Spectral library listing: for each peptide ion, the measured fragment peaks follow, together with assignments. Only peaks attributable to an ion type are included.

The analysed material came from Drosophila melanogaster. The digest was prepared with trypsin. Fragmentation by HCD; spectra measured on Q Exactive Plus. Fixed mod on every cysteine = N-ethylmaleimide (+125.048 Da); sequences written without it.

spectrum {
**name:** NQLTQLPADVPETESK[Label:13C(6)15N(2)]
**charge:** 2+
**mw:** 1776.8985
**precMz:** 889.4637
m/e RelativeIntensity ion
137.117 2 y1-H2O
155.127 3 y1
226.083 7 b2-NH3
230.114 4 internal TQ
242.160 3 y2
243.109 40 b2
325.188 3 internal QLT-H2O
339.166 4 b3-NH3
343.198 6 internal QLT
356.193 29 b3
439.230 7 b4-H2O
440.211 3 b4-NH3
456.284 2 internal LTQL
457.240 11 b4
472.250 5 y4
567.286 8 b5-H2O
568.270 3 b5-NH3
585.300 9 b5
670.388 3 a6
680.378 7 b6-H2O
681.358 10 b6-NH3
698.344 35 y6
698.389 11 b6
797.414 10 y7
912.437 4 y8
983.475 2 y9
1062.523 3 y10-H2O
1080.530 100 y10
1193.615 20 y11
1304.649 7 y12-NH3
1321.677 6 y12
1422.721 17 y13
1535.807 7 y14
}
Reliability: fairly confident, 90%

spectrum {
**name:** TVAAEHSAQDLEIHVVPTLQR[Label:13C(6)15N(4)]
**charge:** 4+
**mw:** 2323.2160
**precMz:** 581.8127
m/e RelativeIntensity ion
173.129 100 a2
185.128 5 y1
199.144 18 internal VV
201.123 24 b2
237.135 3 internal HV
267.109 3 internal EH
401.235 7 y10+++
409.183 5 internal AAEH
480.287 13 y8++
536.829 6 y9++
618.335 12 y16+++
624.371 39 y5
657.892 7 y11++
685.028 6 y18+++
708.708 74 y19+++
723.439 32 y6
741.731 4 y20+++
814.955 6 y14++
822.507 23 y7
858.471 16 y15++
926.998 4 y16++
959.566 9 y8
}
Reliability: confident, 99%

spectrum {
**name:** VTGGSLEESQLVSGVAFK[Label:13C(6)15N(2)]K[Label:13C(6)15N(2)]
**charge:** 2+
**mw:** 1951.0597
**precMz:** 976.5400
m/e RelativeIntensity ion
137.117 26 y1-H2O
155.127 13 y1
173.129 12 a2
201.123 19 b2
284.185 10 internal FK[Label:13C(6)15N(2)]
291.236 35 y2
315.167 11 b4
384.188 11 b5-H2O
438.305 31 y3
487.288 14 a6
497.272 21 b6-H2O
509.342 64 y4
515.283 23 b6
626.315 15 b7-H2O
644.326 20 b7
665.432 32 y6
752.464 100 y7
773.367 20 b8
775.943 16 y14++
819.456 12 y15++
847.967 18 y16++
851.532 57 y8
867.973 10 y17-NH3++
876.479 92 y17++
927.003 56 y18++
964.617 45 y9
967.533 65 prec-H2O++
988.461 14 b10
1092.675 25 y10
1101.543 23 b11
1179.707 81 y11
1200.609 18 b12
1308.751 71 y12
1437.792 75 y13
1550.877 21 y14
1751.951 14 y17
}
Reliability: confident, 99%

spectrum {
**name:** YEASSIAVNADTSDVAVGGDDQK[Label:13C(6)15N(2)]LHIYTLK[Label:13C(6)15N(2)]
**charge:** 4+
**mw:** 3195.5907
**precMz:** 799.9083
m/e RelativeIntensity ion
265.119 56 a2
285.156 10 internal AVN
293.113 64 b2
301.115 9 internal NAD
359.193 12 internal ASSI
364.151 27 b3
369.260 8 y3
402.163 6 internal NADT
433.172 6 b4-H2O
451.182 8 b4
520.204 7 b5-H2O
532.323 16 y4
633.290 16 b6-H2O
645.405 7 y5
651.299 14 b6
704.328 16 b7-H2O
722.335 19 b7
723.901 17 y12++
752.411 89 y13++
782.469 12 y6
801.946 66 y14++
803.391 14 b8-H2O
821.406 14 b8
837.464 100 y15++
886.999 35 y16++
895.555 7 y7
944.513 38 y17++
988.028 54 y18++
1038.552 46 y19++
1087.059 9 y20-H2O++
1096.065 67 y20++
1131.584 46 y21++
1159.715 7 y9
1179.602 10 y22-H2O++
1180.101 17 y22-NH3++
1188.605 72 y22++
1229.630 9 y23-NH3++
1238.140 19 y23++
1273.660 23 y24++
1424.619 15 b14
1503.817 20 y13
1602.885 7 y14
}
Reliability: confident, 99%

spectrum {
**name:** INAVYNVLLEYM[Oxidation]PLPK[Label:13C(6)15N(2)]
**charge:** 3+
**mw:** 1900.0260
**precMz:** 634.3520
m/e RelativeIntensity ion
136.076 74 Y immonium
137.117 17 y1-H2O
155.127 15 y1
183.149 11 internal PL-CO
199.181 23 internal LL-CO
211.144 10 internal PL
215.139 23 internal LE-CO
227.176 12 internal LL
228.135 30 b2
243.134 18 internal LE
252.180 53 y2
278.114 14 internal YN
285.156 12 internal NAV
299.172 24 b3
334.177 10 internal AVY
377.183 14 internal VYN
398.240 15 b4
448.219 10 internal NAVY
462.317 50 y4
561.305 13 b5
609.352 16 y5
658.320 26 b6-NH3
675.347 43 b6
708.417 18 y6-CH4SO
757.388 28 b7-NH3
772.411 51 y6
774.415 63 b7
837.460 35 y14++
870.474 13 b8-NH3
887.497 12 b8
901.459 88 y7
950.545 43 y8-CH4SO
1014.543 100 y8
1127.628 23 y9
}
Reliability: confident, 99%

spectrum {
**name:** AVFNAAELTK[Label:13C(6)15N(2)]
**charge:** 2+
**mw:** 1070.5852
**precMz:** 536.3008
m/e RelativeIntensity ion
84.045 4 E-H2O immonium
86.097 45 L/I immonium
102.055 12 E immonium
120.081 65 F immonium
137.117 17 y1-H2O
143.118 100 a2
155.127 9 y1
171.113 53 b2
197.128 9 internal LT-H2O
215.139 22 internal LT
225.123 11 internal EL-H2O
234.124 5 internal FN-CO
243.134 8 internal EL
256.175 10 y2
262.119 17 internal FN
369.258 9 y3
442.735 6 y8-NH3++
451.248 7 y8++
498.301 10 y4
569.339 19 y5
640.376 25 y6
737.392 5 y7-NH3
754.419 37 y7
884.463 5 y8-NH3
901.487 61 y8
}
Reliability: confident, 99%